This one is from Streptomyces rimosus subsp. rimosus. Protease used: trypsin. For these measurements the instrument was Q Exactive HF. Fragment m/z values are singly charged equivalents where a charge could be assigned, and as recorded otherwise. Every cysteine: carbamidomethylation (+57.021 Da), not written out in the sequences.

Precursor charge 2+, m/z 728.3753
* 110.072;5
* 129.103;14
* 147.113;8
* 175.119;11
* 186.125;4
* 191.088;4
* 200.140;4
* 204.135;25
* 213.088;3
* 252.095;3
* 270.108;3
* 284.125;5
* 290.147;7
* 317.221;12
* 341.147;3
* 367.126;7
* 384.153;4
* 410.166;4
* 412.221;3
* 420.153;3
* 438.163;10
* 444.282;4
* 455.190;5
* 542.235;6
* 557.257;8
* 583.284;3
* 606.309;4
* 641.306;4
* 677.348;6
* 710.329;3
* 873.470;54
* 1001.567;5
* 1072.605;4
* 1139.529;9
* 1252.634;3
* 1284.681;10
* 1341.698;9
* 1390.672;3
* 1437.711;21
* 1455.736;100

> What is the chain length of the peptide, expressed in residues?
The peptide is 15 residues long.

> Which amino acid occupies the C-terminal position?
Lysine, symbol K.

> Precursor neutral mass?
1454.736 Da [(m/z − 1.00728) × 2].

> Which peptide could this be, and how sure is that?
#1 NGPDAKPVASSDIGK (99%)

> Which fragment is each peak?
129.103 y1-H2O
147.113 y1
186.125 y2-H2O
200.140 internal AK
204.135 y2
213.088 internal PD
252.095 b3-NH3
270.108 internal GPD
284.125 internal PDA
317.221 y3
341.147 internal GPDA
367.126 b4-NH3
384.153 b4
412.221 internal PDAK
438.163 b5-NH3
455.190 b5
557.257 internal PVASSD
583.284 b6
606.309 y6
677.348 y7
873.470 y9
1001.567 y10
1072.605 y11
1139.529 b12
1252.634 b13
1284.681 y13
1341.698 y14

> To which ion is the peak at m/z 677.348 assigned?
m/z: 677.348 | Ion: y7 | Description: the last 7 residues (ASSDIGK), charge 1+

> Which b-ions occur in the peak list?
b4, b5, b6, b12 and b13.